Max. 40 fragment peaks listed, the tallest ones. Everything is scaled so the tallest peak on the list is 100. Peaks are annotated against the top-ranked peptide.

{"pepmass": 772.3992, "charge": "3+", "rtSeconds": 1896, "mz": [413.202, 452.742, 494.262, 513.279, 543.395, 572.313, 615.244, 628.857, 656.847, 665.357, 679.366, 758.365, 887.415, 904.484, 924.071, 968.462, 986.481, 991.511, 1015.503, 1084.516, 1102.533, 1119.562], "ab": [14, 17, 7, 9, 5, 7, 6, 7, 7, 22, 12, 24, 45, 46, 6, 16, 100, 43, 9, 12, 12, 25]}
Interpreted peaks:
494.262: y(4)
904.484: y(8)
452.742: y(8)++
991.511: y(9) +S
1119.562: y(10) +Q
665.357: y(12)++ +PL
572.313: b(5)
758.365: b(7) +GE
887.415: b(8) +E
986.481: b(9) +V
1102.533: y(10)-NH3
656.847: y(12)-NH3++
968.462: b(9)-H2O
Rank 1: KSLNEGEEVPLQSPEAIEAFK
ID confidence: probable
Mods: none | Molecular formula: C102H163N25O36 | Error: +2.8 ppm | Explained intensity: 82% | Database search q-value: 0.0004 | Neutral mass: 2314.176 Da

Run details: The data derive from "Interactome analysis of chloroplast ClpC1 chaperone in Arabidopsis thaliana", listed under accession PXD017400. In terms of species, the sample is from Arabidopsis thaliana. Experimental condition: material: rosette leaf, StrepTactin affinity eluate. Peptides were generated by digestion with trypsin. Spectra from Q Exactive.